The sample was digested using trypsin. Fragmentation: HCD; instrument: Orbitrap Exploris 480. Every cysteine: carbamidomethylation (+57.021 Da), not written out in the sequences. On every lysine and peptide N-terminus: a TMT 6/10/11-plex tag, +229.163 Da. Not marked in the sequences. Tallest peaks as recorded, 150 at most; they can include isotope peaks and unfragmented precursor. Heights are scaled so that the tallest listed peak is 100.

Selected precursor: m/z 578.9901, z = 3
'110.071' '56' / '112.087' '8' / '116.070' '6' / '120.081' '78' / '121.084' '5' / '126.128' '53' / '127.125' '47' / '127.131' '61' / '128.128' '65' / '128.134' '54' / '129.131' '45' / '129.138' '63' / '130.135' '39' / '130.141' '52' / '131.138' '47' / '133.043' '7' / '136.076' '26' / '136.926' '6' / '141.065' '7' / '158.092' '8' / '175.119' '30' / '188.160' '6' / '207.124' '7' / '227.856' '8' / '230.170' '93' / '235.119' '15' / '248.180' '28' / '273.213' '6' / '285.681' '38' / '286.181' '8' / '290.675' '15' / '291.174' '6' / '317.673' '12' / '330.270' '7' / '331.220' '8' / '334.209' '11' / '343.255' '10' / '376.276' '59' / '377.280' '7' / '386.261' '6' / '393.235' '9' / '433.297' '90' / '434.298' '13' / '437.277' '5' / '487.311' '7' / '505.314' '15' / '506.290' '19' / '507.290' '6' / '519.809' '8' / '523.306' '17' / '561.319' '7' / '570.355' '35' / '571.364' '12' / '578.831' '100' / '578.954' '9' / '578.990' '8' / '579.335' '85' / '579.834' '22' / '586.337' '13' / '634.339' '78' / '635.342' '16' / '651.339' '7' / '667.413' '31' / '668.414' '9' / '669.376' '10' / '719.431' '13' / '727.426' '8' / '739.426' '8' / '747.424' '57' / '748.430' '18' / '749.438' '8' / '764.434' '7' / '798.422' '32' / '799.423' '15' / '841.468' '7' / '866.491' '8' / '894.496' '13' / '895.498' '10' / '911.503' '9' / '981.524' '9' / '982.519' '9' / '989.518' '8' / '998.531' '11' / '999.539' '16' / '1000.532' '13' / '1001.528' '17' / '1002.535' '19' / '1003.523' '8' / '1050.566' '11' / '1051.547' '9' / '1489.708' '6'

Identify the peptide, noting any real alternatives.
1) EFQLFSSPHGK [99%]

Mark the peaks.
230.170 cleaved tag; 433.297 y2; 634.339 b3; 120.081 F immonium; 128.128 tag reporter; 129.138 tag reporter; 127.131 tag reporter; 376.276 y1; 747.424 b4; 110.071 H immonium; 128.134 tag reporter; 126.128 tag reporter; 130.141 tag reporter; 127.125 tag reporter; 131.138 tag reporter; 129.131 tag reporter; 130.135 tag reporter; 285.681 y3 2+; 570.355 y3; 667.413 y4; 748.430 b4 iso1; 635.342 b3 iso1; 235.119 internal-PH; 434.298 y2 iso1; 894.496 b5; 719.431 a4; 571.364 y3 iso1; 334.209 y4 2+; 895.498 b5 iso1; 982.519 b6 iso1; 981.524 b6; 668.414 y4 iso1; 331.220 a1; 578.990 precursor 3+; 749.438 b4 iso2; 286.181 y3 2+ iso1; 866.491 a5; 207.124 internal-PH-CO; 841.468 y6; 377.280 y1 iso1; 121.084 F immonium iso1

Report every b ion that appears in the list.
b3, b4, b5 and b6.

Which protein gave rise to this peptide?
Serotransferrin (TF, P02787), residues 300 to 310.